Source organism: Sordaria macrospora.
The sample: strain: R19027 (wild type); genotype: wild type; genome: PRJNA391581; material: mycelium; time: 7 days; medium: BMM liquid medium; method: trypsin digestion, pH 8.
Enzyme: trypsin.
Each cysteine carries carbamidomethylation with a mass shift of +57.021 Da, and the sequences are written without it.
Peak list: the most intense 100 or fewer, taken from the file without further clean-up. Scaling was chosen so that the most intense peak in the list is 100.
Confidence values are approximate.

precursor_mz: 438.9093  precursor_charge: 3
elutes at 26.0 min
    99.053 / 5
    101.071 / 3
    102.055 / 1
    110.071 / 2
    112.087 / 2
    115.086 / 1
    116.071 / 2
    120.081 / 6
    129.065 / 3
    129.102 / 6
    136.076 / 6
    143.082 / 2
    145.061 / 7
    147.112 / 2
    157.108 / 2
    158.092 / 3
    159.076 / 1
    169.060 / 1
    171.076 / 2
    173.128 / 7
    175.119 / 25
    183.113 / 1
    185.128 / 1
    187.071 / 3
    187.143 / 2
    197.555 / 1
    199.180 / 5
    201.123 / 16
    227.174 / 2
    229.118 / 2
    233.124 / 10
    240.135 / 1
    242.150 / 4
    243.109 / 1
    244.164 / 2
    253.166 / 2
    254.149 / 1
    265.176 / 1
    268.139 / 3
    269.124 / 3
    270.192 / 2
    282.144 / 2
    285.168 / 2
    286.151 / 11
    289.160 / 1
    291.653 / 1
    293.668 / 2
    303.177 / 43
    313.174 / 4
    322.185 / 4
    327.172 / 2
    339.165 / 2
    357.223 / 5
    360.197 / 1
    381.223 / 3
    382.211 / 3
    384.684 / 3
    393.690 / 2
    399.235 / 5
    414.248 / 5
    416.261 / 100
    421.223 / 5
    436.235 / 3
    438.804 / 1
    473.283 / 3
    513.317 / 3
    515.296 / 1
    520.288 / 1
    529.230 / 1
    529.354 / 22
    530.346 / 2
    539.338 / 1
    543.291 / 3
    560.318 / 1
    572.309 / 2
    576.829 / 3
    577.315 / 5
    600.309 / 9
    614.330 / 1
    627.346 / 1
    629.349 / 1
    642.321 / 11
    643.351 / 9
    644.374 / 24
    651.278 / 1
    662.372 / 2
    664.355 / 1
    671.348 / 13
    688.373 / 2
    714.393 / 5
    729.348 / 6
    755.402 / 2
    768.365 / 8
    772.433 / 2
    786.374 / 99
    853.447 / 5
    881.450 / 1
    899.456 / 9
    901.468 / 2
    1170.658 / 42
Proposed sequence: GSLREGADILQR
Confidence: secure
Molecular formula: C54H95N19O19; Share of listed intensity explained: 76%; Residues whose order the peaks leave open: L3-R4
Annotated peaks: y3+ = 416.26, b8+ = 786.37, y2+ = 303.18, y10+ = 1170.66, y1+ = 175.12, y5+ = 644.37, int(SL) = 201.12, b7+ = 671.35, y2-NH3+ = 286.15, b9+ = 899.46, a7+ = 643.35, b6+ = 600.31, b8-H2O+ = 768.37, int(SL-CO) = 173.13, b2+ = 145.06, y3-NH3+ = 399.24, y10-NH3++ = 577.32, b4+ = 414.25, int(SLR) = 357.22, int(IL-CO) = 199.18, int(LQ) = 242.15, b5+ = 543.29, b8-H2O++ = 384.68, imm(Q) = 101.07, y10-H2O++ = 576.83, int(EG) = 187.07, y1-NH3+ = 158.09, int(GA) = 129.07, b7-H2O++ = 327.17, y2-H2O+ = 285.17, y7+ = 772.43, int(DI) = 229.12, y8+ = 901.47, imm(R-NH3) = 112.09, b8++ = 393.69, int(IL) = 227.17, y1-H2O+ = 157.11, y7-NH3+ = 755.40, int(LR) = 270.19, y4++ = 265.18, b3-H2O+ = 240.14, y9-H2O++ = 520.29, imm(E) = 102.06, int(SL-H2O) = 183.11, int(EG-H2O) = 169.06, b6-H2O++ = 291.65, y11++ = 629.35, a5+ = 515.30, b9-H2O+ = 881.45, int(EG-CO) = 159.08, y5-NH3+ = 627.35